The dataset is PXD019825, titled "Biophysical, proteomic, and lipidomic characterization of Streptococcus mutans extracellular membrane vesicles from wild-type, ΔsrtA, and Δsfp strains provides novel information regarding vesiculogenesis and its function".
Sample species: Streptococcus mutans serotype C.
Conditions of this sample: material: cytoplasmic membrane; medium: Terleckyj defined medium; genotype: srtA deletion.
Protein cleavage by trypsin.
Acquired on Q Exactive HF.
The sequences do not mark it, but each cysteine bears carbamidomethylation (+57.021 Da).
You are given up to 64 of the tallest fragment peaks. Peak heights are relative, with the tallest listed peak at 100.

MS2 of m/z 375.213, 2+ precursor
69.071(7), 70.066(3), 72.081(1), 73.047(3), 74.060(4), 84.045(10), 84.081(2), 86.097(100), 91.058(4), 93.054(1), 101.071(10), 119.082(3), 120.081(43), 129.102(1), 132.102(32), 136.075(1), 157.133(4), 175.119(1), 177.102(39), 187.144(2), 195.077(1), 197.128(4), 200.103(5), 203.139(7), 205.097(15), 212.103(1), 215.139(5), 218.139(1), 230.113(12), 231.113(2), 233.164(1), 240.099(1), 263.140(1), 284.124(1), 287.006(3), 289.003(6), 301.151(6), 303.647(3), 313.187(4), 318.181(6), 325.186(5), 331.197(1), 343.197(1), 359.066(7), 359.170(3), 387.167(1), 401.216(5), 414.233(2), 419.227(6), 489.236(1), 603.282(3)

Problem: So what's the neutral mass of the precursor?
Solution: 748.411 Da, where the mass equals 2 times (m/z − 1.00728).

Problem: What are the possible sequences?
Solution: GFITQAI
ID confidence: 0.98

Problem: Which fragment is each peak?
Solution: 74.06 = imm. T, 84.05 = imm. Q-17, 86.10 = imm. L/I, 101.07 = imm. Q, 120.08 = imm. F, 132.10 = y1, 177.10 = a2, 187.14 = int IT-28, 197.13 = int IT-18, 200.10 = int QA, 203.14 = y2, 205.10 = b2, 212.10 = int TQ-18, 215.14 = int IT, 230.11 = int TQ, 301.15 = int TQA, 313.19 = y3-18, 318.18 = b3, 325.19 = int ITQ-18, 331.20 = y3, 343.20 = int ITQ, 401.22 = b4-18, 414.23 = y4-18, 419.23 = b4

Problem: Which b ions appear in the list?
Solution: b2, b3 and b4.

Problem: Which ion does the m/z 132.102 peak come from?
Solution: The peak at m/z 132.102 is y1: the last residue (I), charge 1+.

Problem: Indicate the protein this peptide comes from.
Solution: Carbamoyl phosphate synthase large chain (carB, Q8DUP3), residues 1053 to 1059.

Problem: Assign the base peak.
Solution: The annotation at m/z 86.097 is imm. L/I, which stands for the immonium ion of leucine or isoleucine.